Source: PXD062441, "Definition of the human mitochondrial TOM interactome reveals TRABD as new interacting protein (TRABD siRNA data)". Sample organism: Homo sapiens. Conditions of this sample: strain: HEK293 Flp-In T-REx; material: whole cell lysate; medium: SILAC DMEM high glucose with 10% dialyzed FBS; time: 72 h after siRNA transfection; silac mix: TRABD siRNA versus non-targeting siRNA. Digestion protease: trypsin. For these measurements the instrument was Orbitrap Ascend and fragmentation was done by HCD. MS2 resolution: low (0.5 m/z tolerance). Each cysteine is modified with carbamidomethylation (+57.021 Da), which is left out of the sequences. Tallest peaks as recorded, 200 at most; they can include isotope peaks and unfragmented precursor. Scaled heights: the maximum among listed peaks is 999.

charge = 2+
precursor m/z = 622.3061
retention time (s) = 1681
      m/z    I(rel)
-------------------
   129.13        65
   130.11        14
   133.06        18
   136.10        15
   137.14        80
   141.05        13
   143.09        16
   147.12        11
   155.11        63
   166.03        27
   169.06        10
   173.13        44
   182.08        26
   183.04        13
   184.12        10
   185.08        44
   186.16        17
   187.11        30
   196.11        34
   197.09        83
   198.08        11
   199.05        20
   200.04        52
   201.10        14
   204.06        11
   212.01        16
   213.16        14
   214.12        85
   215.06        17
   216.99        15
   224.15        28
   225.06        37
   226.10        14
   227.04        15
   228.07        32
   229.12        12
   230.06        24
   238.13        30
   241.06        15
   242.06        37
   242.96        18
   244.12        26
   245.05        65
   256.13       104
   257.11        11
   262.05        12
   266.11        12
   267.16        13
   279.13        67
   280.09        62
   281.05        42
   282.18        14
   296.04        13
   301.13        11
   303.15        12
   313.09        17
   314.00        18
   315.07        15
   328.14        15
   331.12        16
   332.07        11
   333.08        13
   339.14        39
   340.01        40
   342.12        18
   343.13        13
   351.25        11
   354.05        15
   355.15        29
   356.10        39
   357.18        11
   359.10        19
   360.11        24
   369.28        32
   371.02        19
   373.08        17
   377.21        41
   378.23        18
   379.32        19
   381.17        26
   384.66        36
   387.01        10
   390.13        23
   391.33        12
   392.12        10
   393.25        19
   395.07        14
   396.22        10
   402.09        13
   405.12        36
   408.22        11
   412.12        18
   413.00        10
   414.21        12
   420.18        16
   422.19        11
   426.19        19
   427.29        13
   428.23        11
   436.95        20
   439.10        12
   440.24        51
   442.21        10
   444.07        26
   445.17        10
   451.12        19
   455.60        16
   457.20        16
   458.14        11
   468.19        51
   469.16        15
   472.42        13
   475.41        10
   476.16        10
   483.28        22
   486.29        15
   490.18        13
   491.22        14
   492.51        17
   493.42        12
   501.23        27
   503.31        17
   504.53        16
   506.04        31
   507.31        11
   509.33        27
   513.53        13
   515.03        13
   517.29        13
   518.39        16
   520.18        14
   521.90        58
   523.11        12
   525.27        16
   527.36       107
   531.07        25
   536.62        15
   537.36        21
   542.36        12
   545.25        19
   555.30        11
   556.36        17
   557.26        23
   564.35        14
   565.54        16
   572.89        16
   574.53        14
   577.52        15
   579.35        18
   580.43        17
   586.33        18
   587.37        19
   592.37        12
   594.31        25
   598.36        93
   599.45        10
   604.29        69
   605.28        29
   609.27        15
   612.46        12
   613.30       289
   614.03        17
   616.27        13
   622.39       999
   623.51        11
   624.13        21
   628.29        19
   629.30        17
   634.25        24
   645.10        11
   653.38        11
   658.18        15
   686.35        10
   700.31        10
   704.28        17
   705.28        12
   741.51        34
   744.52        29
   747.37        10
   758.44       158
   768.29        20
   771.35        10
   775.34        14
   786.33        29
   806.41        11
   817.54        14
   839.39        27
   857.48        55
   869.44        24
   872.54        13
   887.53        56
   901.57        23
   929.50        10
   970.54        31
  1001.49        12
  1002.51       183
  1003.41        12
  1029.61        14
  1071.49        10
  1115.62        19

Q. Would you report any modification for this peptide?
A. Yes; a heavy SILAC label on K11.

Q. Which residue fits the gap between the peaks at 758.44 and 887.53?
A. The residue mass of glutamate (E) is 129.04, which matches the gap of 129.09.

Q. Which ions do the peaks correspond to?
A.
y_1 +K[Label:13C(6)15N(2)] 155.11
y_2 +T 256.13
y_3 +I 369.28
y_4 +A 440.24
y_5 +S 527.36
y_6 +A 598.36
y_7 +C 758.44
y_8 +E 887.53
y_9 +D 1002.51
b_2 +QL 242.06
b_4 +DE 486.29
y_1-H2O 137.14
y_2-H2O 238.13
y_5-H2O 509.33
y_8-H2O 869.44
b_2-H2O 224.15
b_2-NH3 225.06
b_3-H2O 339.14
b_4-H2O 468.19
b_5-H2O 628.29
b_6-NH3 700.31
b_7-H2O 786.33
b_10-H2O 1071.49
a_2 214.12
precursor-H2O(2+) 613.30
y_6 isotope 599.45
y_9 isotope 1003.41

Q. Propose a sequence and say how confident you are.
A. QLDECASAITK[Label:13C(6)15N(2)]
Assignment confidence: 99%
Next best: nothing close

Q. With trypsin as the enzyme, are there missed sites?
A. No site was missed.

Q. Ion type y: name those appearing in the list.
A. y1, y2, y3, y4, y5, y6, y7, y8 and y9.